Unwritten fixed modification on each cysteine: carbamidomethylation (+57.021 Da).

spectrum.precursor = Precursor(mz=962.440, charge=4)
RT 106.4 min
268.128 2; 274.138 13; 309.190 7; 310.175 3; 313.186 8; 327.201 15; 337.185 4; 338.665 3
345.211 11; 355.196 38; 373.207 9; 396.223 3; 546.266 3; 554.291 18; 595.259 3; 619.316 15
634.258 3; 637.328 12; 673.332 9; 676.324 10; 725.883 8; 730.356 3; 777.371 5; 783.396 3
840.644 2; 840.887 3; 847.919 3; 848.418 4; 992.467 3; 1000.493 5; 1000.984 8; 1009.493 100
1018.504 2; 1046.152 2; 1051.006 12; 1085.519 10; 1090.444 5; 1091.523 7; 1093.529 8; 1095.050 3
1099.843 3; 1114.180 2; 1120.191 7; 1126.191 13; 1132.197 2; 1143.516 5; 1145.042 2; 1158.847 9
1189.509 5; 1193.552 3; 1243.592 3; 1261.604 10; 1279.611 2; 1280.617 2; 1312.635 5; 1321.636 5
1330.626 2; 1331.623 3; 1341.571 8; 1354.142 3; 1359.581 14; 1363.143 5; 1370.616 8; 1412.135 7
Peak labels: 274.138 (b3); 313.186 (int. PSK); 338.665 (y6^2); 345.211 (a4); 355.196 (b4-H2O); 373.207 (b4); 554.291 (int. PGSPSK); 673.332 (y17^3); 676.324 (y6); 725.883 (y12^2); 777.371 (y7); 783.396 (y13^2); 847.919 (y14^2); 848.418 (y14^2 iso1); 1000.493 (y9-H2O); 1000.984 (y17-NH3^2); 1009.493 (y17^2); 1018.504 (y9); 1051.006 (y18-H3PO4^2); 1143.516 (y19^2); 1158.847 (y30^3); 1321.636 (y23-H3PO4^2); 1370.616 (y23^2); 1412.135 (y24-H3PO4^2)
Peptide candidates:
- ATTVPGSPSKT[+79.9663]PEEVST[+79.9663]PPEEDRLYLQTPTSSER - toss-up
- ATTVPGS[+79.9663]PSKTPEEVST[+79.9663]PPEEDRLYLQTPTSSER - long shot
- ATTVPGSPS[+79.9663]KTPEEVST[+79.9663]PPEEDRLYLQTPTSSER - long shot
The peaks do not settle the modification site.

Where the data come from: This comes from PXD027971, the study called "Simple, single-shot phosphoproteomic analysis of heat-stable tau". Species listed for the study: Macaca mulatta and Rattus norvegicus. Conditions of this sample: material: dorsolateral prefrontal cortex; time: 28.6 years of age; age group: aged; extract: heat-stable fraction, TiO2 phosphopeptide enrichment. Protease for the digest: trypsin. Spectrometer: Q Exactive.